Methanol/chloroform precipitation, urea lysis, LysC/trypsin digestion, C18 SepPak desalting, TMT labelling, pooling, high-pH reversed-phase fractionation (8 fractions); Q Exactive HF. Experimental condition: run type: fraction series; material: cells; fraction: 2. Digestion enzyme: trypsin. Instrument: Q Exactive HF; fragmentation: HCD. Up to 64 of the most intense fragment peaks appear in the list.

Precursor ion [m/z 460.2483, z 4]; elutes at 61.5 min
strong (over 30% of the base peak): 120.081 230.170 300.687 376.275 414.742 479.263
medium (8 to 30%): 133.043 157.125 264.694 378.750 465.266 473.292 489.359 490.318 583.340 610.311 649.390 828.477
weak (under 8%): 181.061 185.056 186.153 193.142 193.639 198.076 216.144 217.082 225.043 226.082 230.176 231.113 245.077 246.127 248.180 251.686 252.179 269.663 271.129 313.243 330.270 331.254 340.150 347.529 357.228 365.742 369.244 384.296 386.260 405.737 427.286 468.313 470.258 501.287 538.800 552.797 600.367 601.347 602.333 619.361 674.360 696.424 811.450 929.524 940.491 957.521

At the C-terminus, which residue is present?
Lysine, symbol K.

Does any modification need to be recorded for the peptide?
Yes, it carries a TMT 6/10/11-plex tag on the N-terminus and a TMT 6/10/11-plex tag on K11.

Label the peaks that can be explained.
y1 +K(+229.16) = 376.275; y2 +N = 490.318; y3 +E = 619.361; b1 2+ +(+229.16)-R = 193.639; b3 +VD = 600.367; b3 2+ = 300.687; b4 2+ +I = 357.228; b5 +D = 828.477; b5 2+ = 414.742; b6 +E = 957.521; b6 2+ = 479.263; b7 2+ +F = 552.797; b8 2+ +D = 610.311; y2-NH3 = 473.292; y3-H2O = 601.347; y3-NH3 = 602.333; b2-NH3 = 468.313; b3-NH3 = 583.340; b4-NH3 = 696.424; b5-NH3 = 811.450; b5-H2O 2+ = 405.737; b6-NH3 = 940.491; b6-H2O 2+ = 470.258; a6 = 929.524; int. DE-CO = 217.082; int. DE = 245.077; imm F = 120.081; whole tag = 230.170

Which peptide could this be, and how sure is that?
(+229.16)-RVDIDEFDENK(+229.16) 99%

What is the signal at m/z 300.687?
Peak m/z 300.687 -> b3 2+: the first 3 residues (RVD), charge 2+.

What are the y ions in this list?
y1, y2 and y3.

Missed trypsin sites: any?
missed=1; after R1.